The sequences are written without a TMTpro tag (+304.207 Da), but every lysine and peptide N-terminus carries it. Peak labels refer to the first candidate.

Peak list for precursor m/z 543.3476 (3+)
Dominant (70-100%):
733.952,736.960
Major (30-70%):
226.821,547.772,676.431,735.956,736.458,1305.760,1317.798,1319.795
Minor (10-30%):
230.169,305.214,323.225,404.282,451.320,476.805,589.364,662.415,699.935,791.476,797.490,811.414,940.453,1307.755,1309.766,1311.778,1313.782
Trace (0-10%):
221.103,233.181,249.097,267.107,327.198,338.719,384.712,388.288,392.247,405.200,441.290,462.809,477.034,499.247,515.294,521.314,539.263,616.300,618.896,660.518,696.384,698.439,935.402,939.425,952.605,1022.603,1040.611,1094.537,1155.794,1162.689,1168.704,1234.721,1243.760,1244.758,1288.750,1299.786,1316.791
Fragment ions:
  451.320 y1
  676.431 y3
  338.719 y3(2+)
  618.896 y6(2+)
  392.247 b1
  441.290 b3(2+)
  952.605 b4
  476.805 b4(2+)
  589.364 b6(2+)
  305.214 whole tag
Sequence: SGKAPQK
Conf.: 0.85
PTMs: only the fixed ones
Molecular formula: C54[13C]21H129N13[15N]6O19
Explained intensity: 17%
Backbone bonds with an ion: 4 of 6
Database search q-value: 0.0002
Species: Bdellovibrio bacteriovorus
Order not fixed by the main ion series: G2-K3, P5-Q6

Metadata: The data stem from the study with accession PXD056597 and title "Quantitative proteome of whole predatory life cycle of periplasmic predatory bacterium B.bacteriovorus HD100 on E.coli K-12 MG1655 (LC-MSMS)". This one is from Bdellovibrio bacteriovorus HD100. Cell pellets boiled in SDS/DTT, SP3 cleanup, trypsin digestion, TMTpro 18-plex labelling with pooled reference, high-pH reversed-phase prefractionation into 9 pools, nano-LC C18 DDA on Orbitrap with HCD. Sample conditions: strain: HD100 and K-12 MG1655; material: cell pellet; genotype: wild type; medium: Ca/HEPES buffer. Protein digestion was performed with trypsin. Acquisition was done on Orbitrap Fusion Lumos.